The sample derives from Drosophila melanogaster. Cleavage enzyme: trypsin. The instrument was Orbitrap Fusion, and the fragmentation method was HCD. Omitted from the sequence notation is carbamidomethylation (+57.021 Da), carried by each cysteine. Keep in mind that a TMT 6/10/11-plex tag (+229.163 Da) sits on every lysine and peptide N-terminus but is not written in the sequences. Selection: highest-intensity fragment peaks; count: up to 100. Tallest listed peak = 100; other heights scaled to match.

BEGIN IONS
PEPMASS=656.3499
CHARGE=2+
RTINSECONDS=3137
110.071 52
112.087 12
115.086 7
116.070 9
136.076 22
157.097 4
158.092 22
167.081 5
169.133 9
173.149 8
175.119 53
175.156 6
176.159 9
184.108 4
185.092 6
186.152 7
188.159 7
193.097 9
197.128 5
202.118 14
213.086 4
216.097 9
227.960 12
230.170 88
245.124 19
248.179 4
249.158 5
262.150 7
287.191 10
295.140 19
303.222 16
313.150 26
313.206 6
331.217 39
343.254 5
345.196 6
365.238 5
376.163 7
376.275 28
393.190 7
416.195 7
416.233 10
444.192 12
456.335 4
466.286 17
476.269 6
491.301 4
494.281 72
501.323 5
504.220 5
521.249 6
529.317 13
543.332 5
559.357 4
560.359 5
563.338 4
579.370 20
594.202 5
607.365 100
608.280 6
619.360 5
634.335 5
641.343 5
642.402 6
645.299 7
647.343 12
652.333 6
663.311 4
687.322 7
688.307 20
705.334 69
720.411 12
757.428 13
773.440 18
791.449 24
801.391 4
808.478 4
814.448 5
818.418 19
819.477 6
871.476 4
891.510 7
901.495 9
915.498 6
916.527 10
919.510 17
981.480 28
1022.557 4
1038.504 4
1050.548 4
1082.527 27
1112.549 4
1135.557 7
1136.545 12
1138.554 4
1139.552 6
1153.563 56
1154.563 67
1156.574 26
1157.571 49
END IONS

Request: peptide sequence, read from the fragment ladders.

For precursor m/z 656.3499 and charge 2+: neutral mass 1310.685 Da.

y ladder from the C-terminus, baseline water + proton = 19.018:
y1 175.119: +156.101 = R
y2 262.150: +87.031 = S
y3 393.190: +131.040 = M
y4 521.249: +128.059 = Q
y5 608.280: +87.031 = S
y6 705.334: +97.054 = P
y7 818.418: +113.084 = L/I
y8 981.480: +163.062 = Y
The last y ion falls 330.21 short of MH+, which corresponds to T with the terminal +229.16

b ions, from the N-terminus, starting at a proton (1.007):
b1 331.217: +330.210 = T with the terminal +229.16
b2 494.281: +163.064 = Y
b3 607.365: +113.084 = L/I
b5 791.449: +184.084 = maybe P + S; order not shown
b6 919.510: +128.061 = Q
b7 1050.548: +131.038 = M
Final b -> MH+ less water: 243.13 = maybe R + S; order not shown

Answer: the peptide is TYLPSQMSR, with calculated mass 1310.686 Da. Caveat: nothing in these steps tells L from I.

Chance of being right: 0.99
Ion assignments:
- y1, 175.119
- y2, 262.150
- y3, 393.190
- y4, 521.249
- y5, 608.280
- y6, 705.334
- y7, 818.418
- y8, 981.480
- b1, 331.217
- b2, 494.281
- b3, 607.365
- b5, 791.449
- b6, 919.510
- b7, 1050.548
- y1-17, 158.092
- y2-17, 245.124
- y3-17, 376.163
- y4-17, 504.220
- y6-18, 687.322
- y6-17, 688.307
- y7-17, 801.391
- b2-18, 476.269
- b5-18, 773.440
- b6-18, 901.495
- a1, 303.222
- a2, 466.286
- a3, 579.370
- a6, 891.510
- a7, 1022.557
- parent-18(2+), 647.343
- int(PS-28), 157.097
- int(PS-18), 167.081
- int(PS), 185.092
- int(SQ), 216.097
- int(PSQ-18), 295.140
- int(PSQ), 313.150
- int(PSQM), 444.192
- R-17 immonium, 112.087
- Y immonium, 136.076
- tag ion, 230.170